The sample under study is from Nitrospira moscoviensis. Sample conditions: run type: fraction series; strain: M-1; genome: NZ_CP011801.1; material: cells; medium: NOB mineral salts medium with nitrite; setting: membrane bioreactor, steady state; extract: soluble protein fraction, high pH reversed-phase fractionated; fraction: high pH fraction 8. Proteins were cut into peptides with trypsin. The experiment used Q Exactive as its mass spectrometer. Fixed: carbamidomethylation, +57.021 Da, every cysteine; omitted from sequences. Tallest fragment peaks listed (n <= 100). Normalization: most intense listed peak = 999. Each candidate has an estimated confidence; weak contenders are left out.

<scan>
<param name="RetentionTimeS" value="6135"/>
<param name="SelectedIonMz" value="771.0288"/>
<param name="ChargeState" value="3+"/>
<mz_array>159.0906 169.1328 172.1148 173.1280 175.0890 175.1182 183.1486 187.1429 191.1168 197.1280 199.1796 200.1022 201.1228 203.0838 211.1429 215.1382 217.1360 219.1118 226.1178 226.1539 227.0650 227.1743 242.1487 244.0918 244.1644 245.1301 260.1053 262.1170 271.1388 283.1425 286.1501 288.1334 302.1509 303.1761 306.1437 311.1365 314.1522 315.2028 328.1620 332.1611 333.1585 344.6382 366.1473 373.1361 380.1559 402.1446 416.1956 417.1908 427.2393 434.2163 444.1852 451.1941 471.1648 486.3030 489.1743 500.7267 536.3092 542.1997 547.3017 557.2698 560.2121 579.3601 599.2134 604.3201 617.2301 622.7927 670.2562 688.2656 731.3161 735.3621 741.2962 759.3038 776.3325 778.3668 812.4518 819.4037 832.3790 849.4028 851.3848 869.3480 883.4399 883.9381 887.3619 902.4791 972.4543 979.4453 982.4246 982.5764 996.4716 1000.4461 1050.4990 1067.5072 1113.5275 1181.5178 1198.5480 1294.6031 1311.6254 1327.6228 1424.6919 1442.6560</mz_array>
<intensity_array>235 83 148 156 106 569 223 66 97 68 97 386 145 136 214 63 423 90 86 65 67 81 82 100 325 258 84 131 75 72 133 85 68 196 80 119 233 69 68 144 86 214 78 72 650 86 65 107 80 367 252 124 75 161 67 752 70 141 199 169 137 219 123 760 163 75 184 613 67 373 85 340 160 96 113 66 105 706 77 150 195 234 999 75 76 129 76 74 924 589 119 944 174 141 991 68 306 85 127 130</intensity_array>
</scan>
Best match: PSCGSAGAAQLLMAFNMGLMQR
Posterior probability: 0.99
Modified residues: only the fixed ones; Chemical formula: C96H159N29O29S4; Intensity explained: 63%; Precursor neutral mass: 2310.065 Da
Peak assignments:
  887.3619 b10
  1198.5480 y10
  1067.5072 y9
  996.4716 y8
  604.3201 y5
  849.4028 y7
  688.2656 b8
  1000.4461 b11
  175.1182 y1
  217.1360 int LM-CO
  200.1022 int AQ
  735.3621 y6
  434.2163 y3
  759.3038 b9
  1311.6254 y11
  245.1301 int LM
  547.3017 y4
  303.1761 y2
  670.2562 b8-H2O
  1113.5275 b12
  617.2301 b7
  869.3480 b10-H2O
  542.1997 b6-H2O
  1181.5178 y10-NH3
  560.2121 b6
  203.0838 int MA
  286.1501 y2-NH3
  262.1170 int FN
  979.4453 y8-NH3
  417.1908 y3-NH3
  175.0890 int MA-CO
  832.3790 y7-NH3
  191.1168 int AF-CO
  199.1796 int LL-CO
  219.1118 int AF
  402.1446 b4
  741.2962 b9-H2O
  260.1053 int MQ
  242.1487 int QL
  227.1743 int LL
  972.4543 a11
  471.1648 b5-H2O
  271.1388 int AAQ
  328.1620 int GAAQ
  302.1509 int MGL
  1294.6031 y11-NH3
  489.1743 b5
  416.1956 int NMGL